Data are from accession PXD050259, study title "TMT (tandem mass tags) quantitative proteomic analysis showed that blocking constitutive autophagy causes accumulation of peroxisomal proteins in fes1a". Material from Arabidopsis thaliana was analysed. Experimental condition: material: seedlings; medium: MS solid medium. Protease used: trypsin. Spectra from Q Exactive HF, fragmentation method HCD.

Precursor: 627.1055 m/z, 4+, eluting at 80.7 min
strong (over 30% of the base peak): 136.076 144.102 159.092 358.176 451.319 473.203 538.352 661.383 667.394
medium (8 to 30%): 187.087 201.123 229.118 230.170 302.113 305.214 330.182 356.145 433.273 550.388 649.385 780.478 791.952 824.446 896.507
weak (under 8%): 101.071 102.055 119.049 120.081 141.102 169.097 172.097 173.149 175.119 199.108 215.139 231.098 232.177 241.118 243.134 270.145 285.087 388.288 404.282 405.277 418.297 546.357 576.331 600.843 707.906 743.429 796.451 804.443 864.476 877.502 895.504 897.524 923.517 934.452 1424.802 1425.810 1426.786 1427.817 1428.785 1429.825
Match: [TMTpro]-QLDYVPATISALEEVVK[TMTpro] with a sodium ion in place of a proton (+21.982 Da) (unlocalised)
Confidence in the match: fairly high, 90%
Other possibilities: -
Observed mass: 2504.393 Da
Assignments: y(1) = 451.319, b(3) = 661.383, immonium Y = 136.076, b(4) = 824.446, b(1) = 433.273, y(2) = 550.388, y(12)++ = 791.952, whole tag = 305.214, immonium E = 102.055, b(2) = 546.357, a(4) = 796.451, y(10)++ = 707.906, b(5) = 923.517, y(11)++ = 743.429, PAT internal = 270.145, a(1) = 405.277, immonium Q = 101.071, y(8)++ = 600.843